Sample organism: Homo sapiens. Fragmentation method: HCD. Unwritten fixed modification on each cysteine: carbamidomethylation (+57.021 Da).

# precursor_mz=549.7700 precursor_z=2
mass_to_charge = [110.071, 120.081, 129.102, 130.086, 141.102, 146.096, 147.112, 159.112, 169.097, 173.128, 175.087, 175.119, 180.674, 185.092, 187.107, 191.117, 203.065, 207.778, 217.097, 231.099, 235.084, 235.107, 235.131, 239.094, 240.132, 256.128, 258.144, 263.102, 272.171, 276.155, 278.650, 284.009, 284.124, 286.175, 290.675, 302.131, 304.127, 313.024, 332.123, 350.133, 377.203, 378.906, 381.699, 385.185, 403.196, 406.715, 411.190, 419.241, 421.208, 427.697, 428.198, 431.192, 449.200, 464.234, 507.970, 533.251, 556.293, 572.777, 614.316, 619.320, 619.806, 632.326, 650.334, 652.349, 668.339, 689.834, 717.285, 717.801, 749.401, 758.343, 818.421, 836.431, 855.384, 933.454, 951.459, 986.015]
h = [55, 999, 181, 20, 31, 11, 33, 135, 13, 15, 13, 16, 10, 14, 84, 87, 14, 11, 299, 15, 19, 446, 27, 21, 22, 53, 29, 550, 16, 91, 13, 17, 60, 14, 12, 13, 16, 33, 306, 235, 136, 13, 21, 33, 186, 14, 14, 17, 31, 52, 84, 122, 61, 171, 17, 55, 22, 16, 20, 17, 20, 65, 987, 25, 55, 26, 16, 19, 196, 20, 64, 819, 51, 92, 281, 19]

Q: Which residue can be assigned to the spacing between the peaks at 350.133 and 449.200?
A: They sit 99.067 apart, and that matches valine (V) (residue mass 99.068).

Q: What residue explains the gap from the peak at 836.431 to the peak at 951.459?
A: Between the peaks lies a gap of 115.028, matching aspartate (D), for which the residue mass is 115.027.

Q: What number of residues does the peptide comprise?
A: 10 residues long.

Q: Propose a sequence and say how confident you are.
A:
1) FDSVVSSTEK | very high

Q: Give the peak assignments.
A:
120.081: imm. F
650.334: y6
836.431: y8
263.102: b2
235.107: a2
332.123: b3-18
951.459: y9
350.133: b3
749.401: y7
129.102: y1-18
464.234: y4
377.203: y3
159.112: internal-SV-28
431.192: b4-18
933.454: y9-18
276.155: y2
187.107: internal-SV
632.326: y6-18
818.421: y8-18
449.200: b4
284.124: internal-DSV-18
533.251: y5-18
147.112: y1
421.208: a4
258.144: y2-18
130.086: y1-17
231.099: internal-TE
286.175: internal-SVV
203.065: internal-DS
302.131: internal-DSV
169.097: internal-SV-18

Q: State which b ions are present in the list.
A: b2, b3 and b4.

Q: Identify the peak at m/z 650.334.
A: The ion at m/z 650.334 is y6, corresponding to the last 6 residues (VSSTEK), charge 1+.

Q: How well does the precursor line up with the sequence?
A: m/z calculated: 549.7693. Resulting error: +1.3 ppm.

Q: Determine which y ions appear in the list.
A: y1, y2, y3, y4, y6, y7, y8 and y9.